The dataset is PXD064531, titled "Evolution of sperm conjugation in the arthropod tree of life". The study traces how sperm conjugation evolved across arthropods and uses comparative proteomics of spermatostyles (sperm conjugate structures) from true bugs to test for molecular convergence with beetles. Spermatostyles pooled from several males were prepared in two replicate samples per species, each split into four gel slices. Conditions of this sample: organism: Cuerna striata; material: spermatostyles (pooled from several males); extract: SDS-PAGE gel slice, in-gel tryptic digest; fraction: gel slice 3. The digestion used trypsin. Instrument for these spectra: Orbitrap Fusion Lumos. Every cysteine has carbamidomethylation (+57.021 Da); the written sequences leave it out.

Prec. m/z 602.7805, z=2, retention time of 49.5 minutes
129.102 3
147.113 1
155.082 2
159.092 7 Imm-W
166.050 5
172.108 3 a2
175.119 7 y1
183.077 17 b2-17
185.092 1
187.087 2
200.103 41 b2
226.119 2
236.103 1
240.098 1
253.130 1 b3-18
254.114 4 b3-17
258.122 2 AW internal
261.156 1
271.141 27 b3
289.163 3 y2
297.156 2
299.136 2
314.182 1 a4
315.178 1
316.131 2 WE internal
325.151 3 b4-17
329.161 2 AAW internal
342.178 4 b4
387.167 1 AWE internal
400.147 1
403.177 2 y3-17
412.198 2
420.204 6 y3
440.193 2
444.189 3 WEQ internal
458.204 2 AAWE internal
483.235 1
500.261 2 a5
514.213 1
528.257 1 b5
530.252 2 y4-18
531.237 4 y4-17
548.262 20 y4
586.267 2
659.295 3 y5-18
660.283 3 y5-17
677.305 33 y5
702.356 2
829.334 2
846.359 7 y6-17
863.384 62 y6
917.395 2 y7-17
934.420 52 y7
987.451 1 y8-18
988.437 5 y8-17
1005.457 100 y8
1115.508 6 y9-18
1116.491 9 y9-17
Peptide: AQAAWEQMNR (confident, 99%)
Calculated monoisotopic mass: 1203.5455 Da
Error: +0.8 ppm
Intensity explained: 93%
Bonds covered: 8 of 9
Observed mass: 1203.546 Da
Order taken from the database: A1-Q2